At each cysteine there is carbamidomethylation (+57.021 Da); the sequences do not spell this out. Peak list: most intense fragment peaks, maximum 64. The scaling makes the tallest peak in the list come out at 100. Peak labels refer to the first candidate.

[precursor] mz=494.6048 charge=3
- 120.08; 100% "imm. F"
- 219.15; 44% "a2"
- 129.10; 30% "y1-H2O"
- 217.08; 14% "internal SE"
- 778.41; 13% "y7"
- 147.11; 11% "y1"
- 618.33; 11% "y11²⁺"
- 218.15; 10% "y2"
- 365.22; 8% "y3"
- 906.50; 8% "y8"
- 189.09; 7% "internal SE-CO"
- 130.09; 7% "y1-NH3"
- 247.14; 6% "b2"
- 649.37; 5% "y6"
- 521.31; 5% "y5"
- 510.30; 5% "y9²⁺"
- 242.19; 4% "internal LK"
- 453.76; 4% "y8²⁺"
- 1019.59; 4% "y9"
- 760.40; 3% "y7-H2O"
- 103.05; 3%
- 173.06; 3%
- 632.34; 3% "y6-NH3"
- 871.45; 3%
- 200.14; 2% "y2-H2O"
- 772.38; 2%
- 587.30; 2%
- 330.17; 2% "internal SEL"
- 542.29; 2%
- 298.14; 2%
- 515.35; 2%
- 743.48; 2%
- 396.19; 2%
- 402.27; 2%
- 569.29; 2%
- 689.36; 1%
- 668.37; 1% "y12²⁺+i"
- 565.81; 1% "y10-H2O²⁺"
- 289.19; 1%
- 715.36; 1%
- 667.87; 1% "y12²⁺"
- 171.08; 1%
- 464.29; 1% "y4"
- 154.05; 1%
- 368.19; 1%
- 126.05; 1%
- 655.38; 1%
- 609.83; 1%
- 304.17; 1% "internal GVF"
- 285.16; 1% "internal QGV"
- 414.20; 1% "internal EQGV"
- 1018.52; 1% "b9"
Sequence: FVSELKEQGVFAK
Conf.: 99%
Molecular formula: C69H108N16O20
Calculated mass: 1480.7926 Da
Precursor mass error: -0.0 ppm
Cleavages seen: 11 of 12
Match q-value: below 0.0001
Observed mass: 1480.793 Da
Residues whose order the peaks leave open: S3-E4

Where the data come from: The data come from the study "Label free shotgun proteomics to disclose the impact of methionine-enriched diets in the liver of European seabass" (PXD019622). The sample was obtained from Dicentrarchus labrax. The sample: material: liver; time: 85 days of feeding. The enzyme used for digestion was trypsin. The mass spectrometer was Q Exactive.